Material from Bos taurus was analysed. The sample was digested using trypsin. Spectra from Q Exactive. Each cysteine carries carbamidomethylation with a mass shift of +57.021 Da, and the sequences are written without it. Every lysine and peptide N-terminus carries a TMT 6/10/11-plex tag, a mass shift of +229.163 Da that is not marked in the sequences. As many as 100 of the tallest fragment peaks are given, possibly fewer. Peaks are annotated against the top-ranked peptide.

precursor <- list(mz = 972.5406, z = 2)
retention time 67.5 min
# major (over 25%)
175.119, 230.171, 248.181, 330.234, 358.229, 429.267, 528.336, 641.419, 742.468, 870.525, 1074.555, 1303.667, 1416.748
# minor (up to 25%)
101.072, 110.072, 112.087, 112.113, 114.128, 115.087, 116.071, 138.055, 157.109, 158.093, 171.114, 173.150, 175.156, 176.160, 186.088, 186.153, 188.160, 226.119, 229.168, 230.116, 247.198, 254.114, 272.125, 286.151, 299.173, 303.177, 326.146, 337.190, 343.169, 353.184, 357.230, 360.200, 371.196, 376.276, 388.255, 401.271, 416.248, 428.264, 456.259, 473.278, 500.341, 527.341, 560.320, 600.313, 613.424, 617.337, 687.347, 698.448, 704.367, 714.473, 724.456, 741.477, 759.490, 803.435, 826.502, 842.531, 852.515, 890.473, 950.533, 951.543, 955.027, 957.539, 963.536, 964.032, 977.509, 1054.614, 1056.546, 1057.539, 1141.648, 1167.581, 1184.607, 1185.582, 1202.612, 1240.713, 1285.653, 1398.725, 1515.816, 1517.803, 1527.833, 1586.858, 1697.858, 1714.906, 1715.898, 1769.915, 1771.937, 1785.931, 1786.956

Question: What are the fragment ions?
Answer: 101.072 = imm(Q), 112.087 = imm(R-NH3), 157.109 = y1-H2O, 158.093 = y1-NH3, 171.114 = int(AV), 175.119 = y1, 186.088 = int(GQ), 226.119 = int(QP), 230.116 = int(TQ), 230.171 = intact tag, 254.114 = int(PSS-H2O), 272.125 = int(PSS), 286.151 = y2-NH3, 299.173 = int(LGQ), 303.177 = y2, 330.234 = a1, 343.169 = y3-NH3, 358.229 = b1, 360.200 = y3, 371.196 = int(PSSV), 401.271 = a2, 429.267 = b2, 456.259 = y4-NH3, 500.341 = a3, 528.336 = b3, 560.320 = y5, 600.313 = y6-NH3, 613.424 = a4, 617.337 = y6, 641.419 = b4, 687.347 = y7-NH3, 704.367 = y7, 714.473 = a5, 724.456 = b5-H2O, 742.468 = b5, 803.435 = y8, 842.531 = a6, 852.515 = b6-H2O, 870.525 = b6, 890.473 = y9, 963.536 = p-H2O^2, 964.032 = p-NH3^2, 977.509 = y10, 1054.614 = b8, 1056.546 = y11-H2O, 1074.555 = y11, 1141.648 = b9, 1184.607 = y12-H2O, 1185.582 = y12-NH3, 1202.612 = y12, 1240.713 = b10, 1285.653 = y13-H2O, 1303.667 = y13, 1398.725 = y14-H2O, 1416.748 = y14, 1515.816 = y15, 1586.858 = y16

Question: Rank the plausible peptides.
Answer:
* QAVLTQPSSVSGSLGQR: near certain

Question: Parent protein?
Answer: IGLL1 protein (IGLL1, A4IFI0), residues 20 to 36; the same sequence is also encoded elsewhere (other genes: 62).

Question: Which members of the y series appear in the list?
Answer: y1, y2, y3, y5, y6, y7, y8, y9, y10, y11, y12, y13, y14, y15 and y16.

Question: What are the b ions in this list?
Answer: b1, b2, b3, b4, b5, b6, b8, b9 and b10.